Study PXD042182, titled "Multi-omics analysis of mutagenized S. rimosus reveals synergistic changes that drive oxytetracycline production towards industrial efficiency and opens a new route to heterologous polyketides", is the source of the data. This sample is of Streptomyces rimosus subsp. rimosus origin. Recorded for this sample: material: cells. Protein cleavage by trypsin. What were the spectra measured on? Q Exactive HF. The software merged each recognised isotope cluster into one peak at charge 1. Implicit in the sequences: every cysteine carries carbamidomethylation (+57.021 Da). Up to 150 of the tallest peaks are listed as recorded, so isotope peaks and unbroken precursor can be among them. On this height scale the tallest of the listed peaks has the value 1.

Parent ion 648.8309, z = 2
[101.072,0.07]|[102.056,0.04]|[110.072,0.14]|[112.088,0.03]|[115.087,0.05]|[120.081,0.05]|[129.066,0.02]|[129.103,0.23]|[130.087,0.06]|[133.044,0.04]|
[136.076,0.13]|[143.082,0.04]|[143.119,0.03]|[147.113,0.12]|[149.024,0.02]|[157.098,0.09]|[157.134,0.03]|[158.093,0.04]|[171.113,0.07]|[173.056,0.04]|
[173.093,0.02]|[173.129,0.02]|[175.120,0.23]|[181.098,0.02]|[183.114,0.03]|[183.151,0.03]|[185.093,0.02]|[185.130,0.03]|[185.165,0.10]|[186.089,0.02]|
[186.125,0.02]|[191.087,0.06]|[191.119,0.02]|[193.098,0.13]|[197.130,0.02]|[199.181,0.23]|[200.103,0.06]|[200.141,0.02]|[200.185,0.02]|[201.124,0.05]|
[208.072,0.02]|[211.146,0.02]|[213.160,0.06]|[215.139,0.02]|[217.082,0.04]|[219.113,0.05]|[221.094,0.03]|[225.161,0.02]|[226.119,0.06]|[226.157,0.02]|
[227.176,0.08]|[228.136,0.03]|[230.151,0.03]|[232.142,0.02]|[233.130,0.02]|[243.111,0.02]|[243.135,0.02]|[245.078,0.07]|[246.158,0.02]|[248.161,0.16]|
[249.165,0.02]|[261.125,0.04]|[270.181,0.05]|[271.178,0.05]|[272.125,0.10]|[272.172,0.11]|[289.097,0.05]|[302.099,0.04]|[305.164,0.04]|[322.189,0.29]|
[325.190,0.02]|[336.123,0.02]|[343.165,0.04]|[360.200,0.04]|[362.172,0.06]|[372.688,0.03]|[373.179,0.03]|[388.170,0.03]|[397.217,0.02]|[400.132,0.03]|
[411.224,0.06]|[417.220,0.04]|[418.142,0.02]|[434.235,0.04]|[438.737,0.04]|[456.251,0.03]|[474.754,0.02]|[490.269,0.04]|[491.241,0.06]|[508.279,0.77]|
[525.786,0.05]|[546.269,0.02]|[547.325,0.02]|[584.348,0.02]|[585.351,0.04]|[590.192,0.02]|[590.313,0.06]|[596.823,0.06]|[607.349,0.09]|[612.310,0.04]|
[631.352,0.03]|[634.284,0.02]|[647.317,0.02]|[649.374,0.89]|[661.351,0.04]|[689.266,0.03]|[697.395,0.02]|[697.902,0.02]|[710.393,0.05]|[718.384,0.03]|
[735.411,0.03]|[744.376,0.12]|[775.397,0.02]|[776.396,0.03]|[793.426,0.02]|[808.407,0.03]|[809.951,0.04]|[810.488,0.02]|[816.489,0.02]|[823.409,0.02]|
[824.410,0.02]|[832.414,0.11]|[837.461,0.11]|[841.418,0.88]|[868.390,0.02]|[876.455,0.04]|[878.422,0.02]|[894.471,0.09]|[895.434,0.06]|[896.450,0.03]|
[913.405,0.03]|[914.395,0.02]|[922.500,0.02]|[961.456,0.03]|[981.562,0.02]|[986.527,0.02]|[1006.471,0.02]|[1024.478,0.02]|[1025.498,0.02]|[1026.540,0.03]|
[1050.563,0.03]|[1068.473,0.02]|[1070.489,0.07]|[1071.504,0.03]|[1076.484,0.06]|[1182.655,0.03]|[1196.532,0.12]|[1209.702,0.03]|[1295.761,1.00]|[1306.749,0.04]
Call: LLGGDPPTEGQGR
Certainty: very strong
Also possible: n/a
Mods: none
Chemical formula: C54H89N17O20
Mass error: +0.2 ppm
Share of listed intensity explained: 19%
Cleavages seen: 8 of 12
Protein match: Ribonuclease P protein component (rnpA, A0ABY3Z7G3)
Protein's organism: Streptomyces rimosus
Measured neutral mass: 1295.647 Da
Stretches of unproven order: G3-D5, P7-T8
Peak assignments: 101.072 = imm(Q) | 102.056 = imm(E) | 112.088 = imm(R-NH3) | 158.093 = y1-NH3+ | 175.120 = y1+ | 199.181 = a2+ | 200.185 = a2+ isotope | 227.176 = b2+ | 228.136 = LGG internal | 232.142 = y2+ | 243.111 = GQG internal | 343.165 = LGGD internal | 360.200 = y3+ | 372.688 = y7++ | 417.220 = y4+ | 456.251 = b5+ | 546.269 = y5+ | 823.409 = y8-H2O+ | 841.418 = y8+ | 1070.489 = y11+